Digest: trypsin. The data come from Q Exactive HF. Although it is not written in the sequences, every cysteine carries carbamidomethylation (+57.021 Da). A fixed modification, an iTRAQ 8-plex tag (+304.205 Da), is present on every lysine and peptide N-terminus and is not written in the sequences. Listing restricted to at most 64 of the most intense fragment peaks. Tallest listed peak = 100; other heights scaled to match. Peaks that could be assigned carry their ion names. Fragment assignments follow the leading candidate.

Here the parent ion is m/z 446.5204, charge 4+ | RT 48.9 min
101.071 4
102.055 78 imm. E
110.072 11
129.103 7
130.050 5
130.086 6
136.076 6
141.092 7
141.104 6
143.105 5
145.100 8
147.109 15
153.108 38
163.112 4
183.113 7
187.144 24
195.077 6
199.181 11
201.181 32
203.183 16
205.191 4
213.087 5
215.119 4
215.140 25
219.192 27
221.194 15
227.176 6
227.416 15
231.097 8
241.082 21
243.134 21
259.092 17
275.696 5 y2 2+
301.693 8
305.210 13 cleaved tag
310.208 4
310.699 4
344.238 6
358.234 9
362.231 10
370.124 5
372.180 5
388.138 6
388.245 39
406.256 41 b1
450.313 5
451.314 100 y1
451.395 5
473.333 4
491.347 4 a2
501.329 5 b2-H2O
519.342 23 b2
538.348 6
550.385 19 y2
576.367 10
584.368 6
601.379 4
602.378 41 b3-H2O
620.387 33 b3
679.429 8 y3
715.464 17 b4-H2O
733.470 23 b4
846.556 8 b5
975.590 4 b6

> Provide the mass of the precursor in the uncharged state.
Take the m/z, subtract 1.00728, multiply what remains by 4, and you get 1782.052 Da.

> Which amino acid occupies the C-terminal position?
That is lysine (K).

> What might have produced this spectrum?
TITILEEEVK - high, 99%

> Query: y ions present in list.
y1, y2 and y3.